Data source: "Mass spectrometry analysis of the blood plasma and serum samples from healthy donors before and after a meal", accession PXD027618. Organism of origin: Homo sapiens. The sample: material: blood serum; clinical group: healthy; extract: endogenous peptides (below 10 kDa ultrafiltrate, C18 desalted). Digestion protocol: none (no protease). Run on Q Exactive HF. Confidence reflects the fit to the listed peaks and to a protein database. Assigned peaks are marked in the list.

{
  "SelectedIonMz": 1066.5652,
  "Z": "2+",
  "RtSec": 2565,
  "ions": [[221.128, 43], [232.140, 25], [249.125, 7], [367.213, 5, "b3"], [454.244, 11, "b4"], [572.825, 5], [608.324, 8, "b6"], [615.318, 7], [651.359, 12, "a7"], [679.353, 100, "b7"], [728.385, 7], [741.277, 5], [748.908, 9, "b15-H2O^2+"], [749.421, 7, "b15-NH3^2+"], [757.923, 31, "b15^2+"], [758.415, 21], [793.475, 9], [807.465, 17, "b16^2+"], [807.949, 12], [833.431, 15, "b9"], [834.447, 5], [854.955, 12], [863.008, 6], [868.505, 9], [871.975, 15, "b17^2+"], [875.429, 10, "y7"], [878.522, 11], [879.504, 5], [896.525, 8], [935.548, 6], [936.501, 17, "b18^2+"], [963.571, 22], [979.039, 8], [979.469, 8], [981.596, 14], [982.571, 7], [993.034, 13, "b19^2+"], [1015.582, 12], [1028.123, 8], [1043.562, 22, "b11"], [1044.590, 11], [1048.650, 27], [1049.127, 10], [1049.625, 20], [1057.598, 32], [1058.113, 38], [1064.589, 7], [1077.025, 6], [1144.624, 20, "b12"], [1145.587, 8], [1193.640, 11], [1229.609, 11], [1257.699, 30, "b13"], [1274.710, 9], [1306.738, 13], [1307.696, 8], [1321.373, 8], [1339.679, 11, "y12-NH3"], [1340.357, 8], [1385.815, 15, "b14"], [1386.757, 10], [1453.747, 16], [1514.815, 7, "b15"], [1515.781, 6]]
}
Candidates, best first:
1. (pyro)-QVRSPGAPGPLTLKEVEELE	confident, 99%
Calculated monoisotopic mass: 2131.1161 Da | Intensity explained: 41% | Cleavages seen: 14 of 19 | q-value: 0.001 | Source protein: Zyxin (ZYX, Q15942) | Position in protein: 341-360 | Measured neutral mass: 2131.116 Da | Order taken from the database: Q1-R3, P5-G6, P8-G9, P10-L11